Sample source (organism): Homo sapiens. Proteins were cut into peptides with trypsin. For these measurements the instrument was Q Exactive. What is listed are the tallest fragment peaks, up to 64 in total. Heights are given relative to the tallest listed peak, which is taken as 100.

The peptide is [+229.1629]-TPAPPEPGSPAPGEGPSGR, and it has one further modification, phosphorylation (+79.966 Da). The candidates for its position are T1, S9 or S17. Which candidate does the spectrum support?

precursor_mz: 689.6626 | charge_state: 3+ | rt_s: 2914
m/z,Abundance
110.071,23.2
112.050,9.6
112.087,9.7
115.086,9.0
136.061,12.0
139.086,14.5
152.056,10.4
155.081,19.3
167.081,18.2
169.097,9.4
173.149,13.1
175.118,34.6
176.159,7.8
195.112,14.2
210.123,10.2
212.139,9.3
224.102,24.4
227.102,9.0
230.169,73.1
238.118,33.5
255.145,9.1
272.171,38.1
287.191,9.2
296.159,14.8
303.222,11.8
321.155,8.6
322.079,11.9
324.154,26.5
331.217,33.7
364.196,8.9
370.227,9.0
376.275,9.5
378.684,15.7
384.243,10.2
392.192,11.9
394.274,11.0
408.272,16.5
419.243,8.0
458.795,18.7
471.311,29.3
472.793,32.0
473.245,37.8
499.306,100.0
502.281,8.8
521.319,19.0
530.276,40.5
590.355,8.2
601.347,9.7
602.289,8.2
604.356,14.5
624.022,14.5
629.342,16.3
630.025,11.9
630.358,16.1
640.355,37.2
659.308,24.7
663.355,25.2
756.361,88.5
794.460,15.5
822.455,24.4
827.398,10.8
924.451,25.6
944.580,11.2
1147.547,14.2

S9 accounts for b1 at 331.217, b3 at 499.306 and b6 at 822.455, which T1 cannot do. Fits S9, not S17: y5 at 473.245, y8 at 756.361 and y10 at 924.451. The modification resides on S9; written in full, [+229.1629]-TPAPPEPGS[+79.9663]PAPGEGPSGR.

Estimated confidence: 99%
Peak annotations:
175.118: y1
473.245: y5
602.289: y6
659.308: y7
756.361: y8
378.684: y8++
827.398: y9
924.451: y10
331.217: b1
499.306: b3
822.455: b6
321.155: y7-H2O++
1147.547: y13-H3PO4
303.222: a1
471.311: a3
794.460: a6
322.079: int PGS[+79.9663]
324.154: int PPE
112.087: R-NH3 immonium
230.169: cleaved tag